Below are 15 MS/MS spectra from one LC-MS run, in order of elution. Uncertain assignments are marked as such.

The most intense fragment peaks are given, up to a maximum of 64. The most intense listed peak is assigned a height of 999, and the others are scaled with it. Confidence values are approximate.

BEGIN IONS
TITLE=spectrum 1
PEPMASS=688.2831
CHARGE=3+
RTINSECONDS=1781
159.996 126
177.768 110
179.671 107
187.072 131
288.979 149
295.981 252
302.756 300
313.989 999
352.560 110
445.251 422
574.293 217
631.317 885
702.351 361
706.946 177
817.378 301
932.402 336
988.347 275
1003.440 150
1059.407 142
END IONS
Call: AAGGEGGDGGSGDAADDAGEAQAR isolated at M+1 - strong
Fragment assignments: y6 (631.32) | y4 (445.25) | y7 (702.35) | y9 (932.40) | y8 (817.38) | y5 (574.29) | y10 (1003.44) | b14 (1059.41) | int GE (187.07)

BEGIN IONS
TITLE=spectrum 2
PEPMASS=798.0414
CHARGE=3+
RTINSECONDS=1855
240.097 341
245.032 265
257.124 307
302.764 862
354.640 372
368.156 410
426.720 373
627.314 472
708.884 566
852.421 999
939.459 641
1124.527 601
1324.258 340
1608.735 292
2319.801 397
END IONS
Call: QQQQQGQGQQQGQSPQGGSGPPR isolated at M+1 - weak
Fragment assignments: y9 (852.42) | y10 (939.46) | y12 (1124.53) | y7 (627.31) | b3-17 (368.16) | y9^2+ (426.72) | b2-17 (240.10) | b2 (257.12)

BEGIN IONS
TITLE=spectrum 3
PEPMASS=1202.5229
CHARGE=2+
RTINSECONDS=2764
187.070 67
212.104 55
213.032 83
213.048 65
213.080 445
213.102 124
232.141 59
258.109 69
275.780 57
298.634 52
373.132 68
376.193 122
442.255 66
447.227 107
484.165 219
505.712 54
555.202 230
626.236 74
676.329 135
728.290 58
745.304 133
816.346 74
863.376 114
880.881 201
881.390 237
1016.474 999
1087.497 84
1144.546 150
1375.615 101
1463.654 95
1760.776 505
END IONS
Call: QADGEAAPNSSGSSGAPGGEGTAAGSGR isolated at M+1 - weak; or Q[Deamidated]ADGEAAPNSSGSSGAPGGEGTAAGSGR - very weak
A deamidated peptide is hard to tell from a heavier isotope of the unmodified one.
Fragment assignments for the leading candidate: y12 (1016.47) | y21 (1760.78) | y21^2+ 13C (881.39) | b6-17 (555.20) | b5-17 (484.17) | y21^2+ (880.88) | y14 (1144.55) | y8 (676.33) | y4 (376.19) | y5 (447.23) | y17 (1375.62) | y13 (1087.50) | b7-17 (626.24) | int GEA (258.11) | int ADGE (373.13) | int AD (187.07) | y2 (232.14) | int PN (212.10)

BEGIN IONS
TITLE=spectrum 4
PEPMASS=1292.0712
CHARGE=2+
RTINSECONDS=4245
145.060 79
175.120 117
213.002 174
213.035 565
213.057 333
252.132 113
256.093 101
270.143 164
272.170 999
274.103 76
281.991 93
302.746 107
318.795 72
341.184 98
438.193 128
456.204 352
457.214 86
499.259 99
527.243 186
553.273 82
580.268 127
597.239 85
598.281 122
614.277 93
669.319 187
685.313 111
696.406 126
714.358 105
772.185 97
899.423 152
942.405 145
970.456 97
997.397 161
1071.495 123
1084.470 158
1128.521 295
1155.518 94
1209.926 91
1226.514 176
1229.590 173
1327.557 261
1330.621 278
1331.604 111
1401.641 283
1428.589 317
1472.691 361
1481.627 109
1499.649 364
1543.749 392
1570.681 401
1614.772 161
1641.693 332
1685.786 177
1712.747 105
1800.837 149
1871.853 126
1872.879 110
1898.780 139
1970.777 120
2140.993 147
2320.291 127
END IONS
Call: GSEAPATADAAAAATTGTAGGASGASAS[Phospho]PR - strong; or GSEAPATADAAAAATTGTAGGASGAS[Phospho]ASPR - very weak
The site of the modification is ambiguous.
Precursor error: +1.3 ppm
Fragment assignments for the leading candidate: y2 (272.17) | y18 (1570.68) | y19-98 (1543.75) | y17 (1499.65) | y18-98 (1472.69) | int PATAD (456.20) | y19 (1641.69) | y16 (1428.59) | y14-98 (1128.52) | y16-98 (1330.62) | y15 (1327.56) | int PATADA (527.24) | y14 (1226.51) | y15-98 (1229.59) | int PAT (270.14) | y20-98 (1614.77) | y11 (997.40) | b13 (1084.47) | y11-98 (899.42) | y22-98 (1800.84) | y26-98 (2140.99) | b11 (942.41) | y23-98 (1871.85) | y25^2+ (1071.50) | y1 (175.12) | int PAT-18 (252.13) | b8 (685.31) | y17-18 (1481.63) | y20 (1712.75) | y8-98 (714.36) | b3-18 (256.09) | y5-98 (499.26) | y12-98 (970.46) | b14 (1155.52) | b7 (614.28) | y5 (597.24) | b2 (145.06) | b3 (274.10)

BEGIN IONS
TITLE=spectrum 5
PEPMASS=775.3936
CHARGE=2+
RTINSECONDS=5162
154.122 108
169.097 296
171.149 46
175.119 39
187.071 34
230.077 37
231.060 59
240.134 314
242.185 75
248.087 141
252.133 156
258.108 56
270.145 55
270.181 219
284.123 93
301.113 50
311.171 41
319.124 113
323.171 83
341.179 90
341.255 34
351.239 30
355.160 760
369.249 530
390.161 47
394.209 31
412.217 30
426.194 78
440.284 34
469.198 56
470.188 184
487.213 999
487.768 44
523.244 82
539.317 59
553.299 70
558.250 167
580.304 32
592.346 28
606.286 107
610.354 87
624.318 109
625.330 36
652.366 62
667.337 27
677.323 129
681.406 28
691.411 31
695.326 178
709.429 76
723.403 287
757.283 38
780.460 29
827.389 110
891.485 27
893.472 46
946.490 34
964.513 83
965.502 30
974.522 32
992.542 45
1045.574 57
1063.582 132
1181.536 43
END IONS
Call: K[Butyryl]AVPGEAPATAPAADN - strong
Precursor error: -3.7 ppm
Fragment assignments: y5 (487.21) | int PGEA (355.16) | b3 (369.25) | int APA (240.13) | int AP (169.10) | b7 (723.40) | b2 (270.18) | y5-17 (470.19) | y6 (558.25) | int PAT-18 (252.13) | y2 (248.09) | b11 (1063.58) | y3 (319.12) | y9 (827.39) | int PGE (284.12) | int APAT (341.18) | a2 (242.19) | b6 (652.37) | y2-17 (231.06) | b11-18 (1045.57) | y5-18 (469.20) | int GEA (258.11) | int PAT (270.15) | y3-18 (301.11) | y4 (390.16) | a1 (171.15) | b10 (992.54) | b10-18^2+ (487.77) | y13 (1181.54) | int APAA (311.17) | y2-18 (230.08) | a3 (341.26) | int GE (187.07) | b10-18 (974.52) | b3-18 (351.24) | b9 (891.49)

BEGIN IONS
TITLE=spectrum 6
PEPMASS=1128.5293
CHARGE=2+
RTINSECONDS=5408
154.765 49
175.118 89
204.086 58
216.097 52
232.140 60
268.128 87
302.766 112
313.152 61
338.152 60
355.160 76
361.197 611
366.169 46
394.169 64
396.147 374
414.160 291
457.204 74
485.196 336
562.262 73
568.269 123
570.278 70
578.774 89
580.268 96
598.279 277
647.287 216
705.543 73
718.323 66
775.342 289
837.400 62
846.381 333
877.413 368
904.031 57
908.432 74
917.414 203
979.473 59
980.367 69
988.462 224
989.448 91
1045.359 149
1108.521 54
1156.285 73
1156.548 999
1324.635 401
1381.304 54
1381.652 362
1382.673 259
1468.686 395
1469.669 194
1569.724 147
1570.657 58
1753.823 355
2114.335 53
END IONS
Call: QTGSGAPSTSGPAPAAAAGAGGGDWR isolated at M+1 - strong; or Q[Deamidated]TGSGAPSTSGPAPAAAAGAGGGDWR - very weak
A deamidated peptide is hard to tell from a heavier isotope of the unmodified one.
Fragment assignments for the leading candidate: y13 (1156.55) | y2 (361.20) | y15 (1324.64) | y17 (1468.69) | y20^2+ (877.41) | y16 (1381.65) | y20 (1753.82) | b6-17 (485.20) | y9 (846.38) | b5-17 (414.16) | y8 (775.34) | y11 (988.46) | y6 (647.29) | y10 (917.41) | y18 (1569.72) | y1 (175.12) | y13^2+ (578.77) | y7 (718.32) | int SGAP (313.15) | int SGA (216.10)

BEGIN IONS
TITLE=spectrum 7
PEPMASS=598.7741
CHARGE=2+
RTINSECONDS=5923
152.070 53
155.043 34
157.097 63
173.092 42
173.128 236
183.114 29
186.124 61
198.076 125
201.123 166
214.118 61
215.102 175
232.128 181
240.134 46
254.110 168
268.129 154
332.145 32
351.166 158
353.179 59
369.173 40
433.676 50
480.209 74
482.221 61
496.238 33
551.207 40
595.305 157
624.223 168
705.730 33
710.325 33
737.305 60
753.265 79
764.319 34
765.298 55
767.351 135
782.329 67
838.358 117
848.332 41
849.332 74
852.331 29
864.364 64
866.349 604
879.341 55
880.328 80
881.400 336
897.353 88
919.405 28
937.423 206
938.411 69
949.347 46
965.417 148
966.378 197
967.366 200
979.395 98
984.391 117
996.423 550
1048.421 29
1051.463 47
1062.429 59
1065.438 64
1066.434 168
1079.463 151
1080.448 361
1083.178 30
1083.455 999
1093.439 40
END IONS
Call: ISDNGDIEVNV plus a sodium ion in place of a proton (+21.982 Da), site not determined - strong
Fragment assignments: y10 (1083.46) | b8 (866.35) | y9 (996.42) | y8 (881.40) | a2 (173.13) | a9 (937.42) | y2 (232.13) | y2-17 (215.10) | y10-17 (1066.43) | b2 (201.12) | y5 (595.31) | b10 (1079.46) | b9 (965.42) | y7 (767.35) | a8 (838.36) | y9-17 (979.40) | y10-18 (1065.44) | y8-17 (864.36) | y2-18 (214.12) | y4 (482.22) | b10-17 (1062.43) | a10 (1051.46) | b8-18 (848.33) | y6 (710.33) | b2-18 (183.11)

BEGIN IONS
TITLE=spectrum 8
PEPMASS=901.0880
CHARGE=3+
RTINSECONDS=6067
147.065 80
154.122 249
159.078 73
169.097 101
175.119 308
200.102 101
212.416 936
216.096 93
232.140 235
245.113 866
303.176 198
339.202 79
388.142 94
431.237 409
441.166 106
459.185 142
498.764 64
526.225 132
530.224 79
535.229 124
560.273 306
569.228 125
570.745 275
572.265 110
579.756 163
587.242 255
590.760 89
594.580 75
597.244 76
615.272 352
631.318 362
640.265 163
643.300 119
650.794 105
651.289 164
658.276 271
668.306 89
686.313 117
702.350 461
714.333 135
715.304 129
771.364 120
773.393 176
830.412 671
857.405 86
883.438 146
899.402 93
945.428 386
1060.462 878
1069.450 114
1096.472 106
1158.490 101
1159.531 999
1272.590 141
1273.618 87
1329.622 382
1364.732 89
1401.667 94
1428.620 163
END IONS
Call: ASGGDAGAAGPSTSAAAAGIVDDGAAAEGAAGR isolated at M+1 - very strong
Fragment assignments: y13 (1159.53) | y12 (1060.46) | y10 (830.41) | y8 (702.35) | y5 (431.24) | y11 (945.43) | y15 (1329.62) | y7 (631.32) | y1 (175.12) | y6 (560.27) | b9 (658.28) | b8 (587.24) | y2 (232.14) | y3 (303.18) | y9 (773.39) | b9-18 (640.27) | b19 (1428.62) | b6 (459.19) | b10 (715.30) | b8-18 (569.23) | b14-18 (1069.45) | b6-18 (441.17) | int AGA (200.10) | b15 (1158.49) | b5 (388.14) | b3 (216.10) | b12 (899.40) | b2 (159.08)

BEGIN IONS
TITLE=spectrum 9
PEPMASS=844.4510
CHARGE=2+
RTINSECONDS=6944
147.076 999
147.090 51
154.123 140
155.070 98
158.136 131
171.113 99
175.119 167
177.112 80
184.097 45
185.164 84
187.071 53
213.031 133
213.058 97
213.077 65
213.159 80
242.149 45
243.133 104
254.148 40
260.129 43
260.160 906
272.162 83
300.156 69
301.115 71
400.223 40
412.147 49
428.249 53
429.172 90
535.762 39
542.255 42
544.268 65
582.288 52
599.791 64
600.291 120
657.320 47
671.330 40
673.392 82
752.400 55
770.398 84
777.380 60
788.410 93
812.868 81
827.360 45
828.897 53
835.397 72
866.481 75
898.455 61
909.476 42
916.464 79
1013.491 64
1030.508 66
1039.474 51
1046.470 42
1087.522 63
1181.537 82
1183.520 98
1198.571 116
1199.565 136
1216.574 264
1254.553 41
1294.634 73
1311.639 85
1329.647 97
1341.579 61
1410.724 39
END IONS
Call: VATTSGTGLQNGELVLQ - very strong
Precursor error: +5.1 ppm
Fragment assignments: y1 (147.08) | y2 (260.16) | b13 (1216.57) | b13-17 (1199.57) | b7-18 (600.29) | b13-18 (1198.57) | y2-17 (243.13) | b2 (171.11) | b14 (1329.65) | b9 (788.41) | int QNGE (429.17) | b14-18 (1311.64) | int LV-28 (185.16) | b9-18 (770.40) | b3 (272.16) | int LV (213.16) | b10 (916.46) | int NGE (301.12) | int GEL (300.16) | b11 (1030.51) | b11-17 (1013.49) | b12 (1087.52) | b10-18 (898.46) | int GE (187.07) | b8-18 (657.32) | y2-18 (242.15) | b3-18 (254.15) | b15-18 (1410.72)

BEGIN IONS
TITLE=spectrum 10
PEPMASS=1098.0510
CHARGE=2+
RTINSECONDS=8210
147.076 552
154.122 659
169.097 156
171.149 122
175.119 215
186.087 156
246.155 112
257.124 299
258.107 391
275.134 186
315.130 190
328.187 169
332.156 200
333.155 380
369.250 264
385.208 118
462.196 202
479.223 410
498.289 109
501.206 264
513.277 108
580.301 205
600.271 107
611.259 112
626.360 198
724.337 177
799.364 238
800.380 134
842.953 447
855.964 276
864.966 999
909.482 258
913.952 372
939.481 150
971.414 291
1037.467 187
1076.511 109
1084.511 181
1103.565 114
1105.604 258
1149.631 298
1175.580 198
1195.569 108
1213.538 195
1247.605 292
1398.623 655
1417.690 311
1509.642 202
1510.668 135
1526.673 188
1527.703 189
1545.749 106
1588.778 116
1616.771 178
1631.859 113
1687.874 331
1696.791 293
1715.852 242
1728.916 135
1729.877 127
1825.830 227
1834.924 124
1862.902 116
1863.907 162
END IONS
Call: ISPAPPGAGTVPIPTDLPTS[Phospho]AR - moderate; or ISPAPPGAGTVPIPTDLPT[Phospho]SAR - very weak
The site of the modification is ambiguous.
Fragment assignments for the leading candidate: y18-98^2+ (864.97) | y18^2+ (913.95) | y11-98 (1149.63) | y11 (1247.61) | y1 (175.12) | y6-98 (626.36) | y9 (1037.47) | y6 (724.34) | int GAG (186.09) | y9-98 (939.48) | y18-98 (1728.92) | y17 (1729.88) | y17-98 (1631.86) | y2 (246.16) | y5 (611.26) | y5-98 (513.28)

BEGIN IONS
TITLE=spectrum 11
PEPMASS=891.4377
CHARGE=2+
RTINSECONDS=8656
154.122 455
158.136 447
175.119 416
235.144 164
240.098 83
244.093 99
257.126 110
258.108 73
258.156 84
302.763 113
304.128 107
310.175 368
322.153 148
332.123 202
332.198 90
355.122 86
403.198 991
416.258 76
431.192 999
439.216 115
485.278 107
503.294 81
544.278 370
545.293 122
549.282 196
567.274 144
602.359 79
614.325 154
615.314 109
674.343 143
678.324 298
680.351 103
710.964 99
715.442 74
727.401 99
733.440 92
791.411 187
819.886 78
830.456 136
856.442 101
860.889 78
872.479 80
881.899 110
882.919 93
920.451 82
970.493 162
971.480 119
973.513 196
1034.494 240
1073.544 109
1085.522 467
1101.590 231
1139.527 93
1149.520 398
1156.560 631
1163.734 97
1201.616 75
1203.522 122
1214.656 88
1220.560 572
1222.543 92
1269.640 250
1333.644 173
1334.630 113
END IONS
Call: QGYVLADNEIENLM[Oxidation]R isolated at M+1 - strong
Fragment assignments: b4-17 (431.19) | y10-64 (1156.56) | y10 (1220.56) | b10-18 (1085.52) | y1 (175.12) | y9 (1149.52) | b5-17 (544.28) | y5 (678.32) | y11-64 (1269.64) | y8 (1034.49) | b3-17 (332.12) | y4 (549.28) | y6 (791.41) | y11 (1333.64) | y8-64 (970.49) | b6-18 (614.33) | y2 (322.15) | y10-17 (1203.52) | b6-17 (615.31) | int NE (244.09) | y2-64 (258.16) | y7 (920.45)

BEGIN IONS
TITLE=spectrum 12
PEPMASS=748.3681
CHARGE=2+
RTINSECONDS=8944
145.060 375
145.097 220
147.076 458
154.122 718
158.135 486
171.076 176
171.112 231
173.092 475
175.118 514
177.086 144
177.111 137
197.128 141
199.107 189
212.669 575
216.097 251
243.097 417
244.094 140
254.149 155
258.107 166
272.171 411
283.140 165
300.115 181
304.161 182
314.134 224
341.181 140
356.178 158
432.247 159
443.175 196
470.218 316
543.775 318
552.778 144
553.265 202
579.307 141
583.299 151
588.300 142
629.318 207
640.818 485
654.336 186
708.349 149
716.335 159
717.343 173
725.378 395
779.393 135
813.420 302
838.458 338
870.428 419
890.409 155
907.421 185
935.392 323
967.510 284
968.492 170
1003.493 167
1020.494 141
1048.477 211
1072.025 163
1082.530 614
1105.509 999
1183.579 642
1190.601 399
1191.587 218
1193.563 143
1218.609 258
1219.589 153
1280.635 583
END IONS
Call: unassigned

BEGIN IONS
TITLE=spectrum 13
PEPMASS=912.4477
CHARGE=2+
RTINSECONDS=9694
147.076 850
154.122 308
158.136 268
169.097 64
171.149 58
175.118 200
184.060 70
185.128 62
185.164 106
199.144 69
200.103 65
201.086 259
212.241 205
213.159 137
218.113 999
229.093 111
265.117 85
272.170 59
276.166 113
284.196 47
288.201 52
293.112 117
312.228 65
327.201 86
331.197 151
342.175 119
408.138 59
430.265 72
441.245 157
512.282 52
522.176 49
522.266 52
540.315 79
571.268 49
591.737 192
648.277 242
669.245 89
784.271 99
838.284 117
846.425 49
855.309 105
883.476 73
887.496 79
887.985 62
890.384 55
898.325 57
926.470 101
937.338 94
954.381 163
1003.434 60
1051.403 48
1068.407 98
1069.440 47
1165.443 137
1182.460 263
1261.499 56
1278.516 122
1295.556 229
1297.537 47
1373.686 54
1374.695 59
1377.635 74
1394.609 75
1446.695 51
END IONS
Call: YEDNFDAVNNLVVIAQ - very strong
Precursor error: +3.9 ppm
Fragment assignments: y2 (218.11) | y1 (147.08) | b10 (1182.46) | y2-17 (201.09) | b11 (1295.56) | b8 (954.38) | int VNNL (441.25) | y3 (331.20) | int LV (213.16) | b10-17 (1165.44) | b11-17 (1278.52) | int NNL (342.18) | b2 (293.11) | b7-17 (838.28) | int NN (229.09) | int LV-28 (185.16) | b7 (855.31) | b6 (784.27) | b9 (1068.41) | b8-17 (937.34) | b5 (669.25) | int NLV (327.20) | a2 (265.12) | b12 (1394.61) | y4 (430.27) | int VV (199.14) | y2-18 (200.10) | int LVV (312.23) | int IA (185.13) | b3 (408.14) | int VV-28 (171.15) | b4 (522.18) | b9-17 (1051.40) | int VIA (284.20)

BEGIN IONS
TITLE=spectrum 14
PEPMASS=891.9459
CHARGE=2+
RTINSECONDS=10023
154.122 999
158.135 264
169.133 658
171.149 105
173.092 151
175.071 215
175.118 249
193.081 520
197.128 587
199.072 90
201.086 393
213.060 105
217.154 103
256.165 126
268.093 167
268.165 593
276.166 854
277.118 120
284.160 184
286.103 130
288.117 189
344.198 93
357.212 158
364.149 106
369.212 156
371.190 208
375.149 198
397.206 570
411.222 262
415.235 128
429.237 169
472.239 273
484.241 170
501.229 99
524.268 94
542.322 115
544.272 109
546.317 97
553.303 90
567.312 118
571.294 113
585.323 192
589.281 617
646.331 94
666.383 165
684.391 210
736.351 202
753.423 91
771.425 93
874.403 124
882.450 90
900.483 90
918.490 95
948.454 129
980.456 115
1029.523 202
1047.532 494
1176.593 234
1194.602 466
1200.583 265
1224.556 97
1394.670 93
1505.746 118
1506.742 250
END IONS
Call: LTGK[Butyryl]DVSFEFPVAESS - strong
Precursor error: +2.7 ppm
Fragment assignments: y6 (589.28) | int PVA (268.17) | b2-18 (197.13) | int PVAE (397.21) | y2 (193.08) | b9 (1047.53) | b10 (1194.60) | int TGK[Butyryl]D (472.24) | b10-18 (1176.59) | y2-18 (175.07) | b6 (684.39) | int GK[Butyryl]D (371.19) | y7 (736.35) | b9-18 (1029.52) | y4-18 (375.15) | b5 (585.32) | int AES (288.12) | int PVAES (484.24) | b6-18 (666.38) | int TGK[Butyryl] (357.21) | int FPVA (415.24) | b5-18 (567.31) | int SFE (364.15) | b8 (918.49) | b9^2+ (524.27) | b11^2+ (646.33) | int FPV (344.20) | b7 (771.43) | b8-18 (900.48)

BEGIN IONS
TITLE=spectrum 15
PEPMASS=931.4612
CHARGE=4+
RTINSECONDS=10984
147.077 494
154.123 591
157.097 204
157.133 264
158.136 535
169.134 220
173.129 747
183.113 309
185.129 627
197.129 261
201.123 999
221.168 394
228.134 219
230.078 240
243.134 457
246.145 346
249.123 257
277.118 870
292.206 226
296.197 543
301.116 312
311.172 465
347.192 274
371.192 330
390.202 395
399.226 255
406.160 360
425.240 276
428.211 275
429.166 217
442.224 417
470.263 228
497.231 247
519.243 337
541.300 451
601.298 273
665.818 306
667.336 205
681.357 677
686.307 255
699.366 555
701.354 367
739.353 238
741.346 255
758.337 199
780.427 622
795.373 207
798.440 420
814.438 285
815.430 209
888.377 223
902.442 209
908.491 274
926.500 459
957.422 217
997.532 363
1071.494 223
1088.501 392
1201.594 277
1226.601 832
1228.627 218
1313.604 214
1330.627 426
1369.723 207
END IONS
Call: LAVDAAGTVQAGGDLSEPVNTTNNM[Oxidation]SLLEFELVTVGA isolated at M+3 - very weak; or LAVDAAGTVQAGGDLSEPVNTTNN[Deamidated]M[Oxidation]SLLEFELVTVGA isolated at M+2 - very weak; or LAVDAAGTVQAGGDLSEPVN[Deamidated]TTNNM[Oxidation]SLLEFELVTVGA isolated at M+2 - very weak; or LAVDAAGTVQAGGDLSEPVNTTN[Deamidated]NM[Oxidation]SLLEFELVTVGA isolated at M+2 - very weak
A deamidated peptide is hard to tell from a heavier isotope of the unmodified one.
Fragment assignments for the leading candidate: b14 (1226.60) | b8-18 (681.36) | b2 (185.13) | b9-18 (780.43) | b8 (699.37) | y2 (147.08) | int PVN (311.17) | b10 (926.50) | b6 (541.30) | b9 (798.44) | int LEF (390.20) | b11 (997.53) | int EFE (406.16) | y3 (246.15) | int LEFE (519.24) | int AGGD (301.12) | y4 (347.19) | b10-18 (908.49) | a2 (157.13) | b4 (399.23) | int GGD (230.08) | b5 (470.26) | y3-18 (228.13) | y36^4+ (902.44)

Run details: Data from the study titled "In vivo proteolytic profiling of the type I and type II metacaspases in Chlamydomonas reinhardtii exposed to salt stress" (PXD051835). Sample: Chlamydomonas reinhardtii. The study maps in vivo protease substrates of the two metacaspases (type I and type II) of the green alga Chlamydomonas reinhardtii under standard conditions and salt stress. Wild type and each metacaspase mutant were differentially labelled at protein N-termini, mixed 1:1, and N-terminal peptides enriched, giving four mixed samples (two mutants by two conditions). Sample details: material: cells; extract: N-terminal peptides enriched by strong cation exchange; mix: wild type (light label) and metacaspase mutant (heavy label). The digest was prepared with trypsin. Peptides were fragmented with HCD and the spectra were recorded on Q Exactive HF.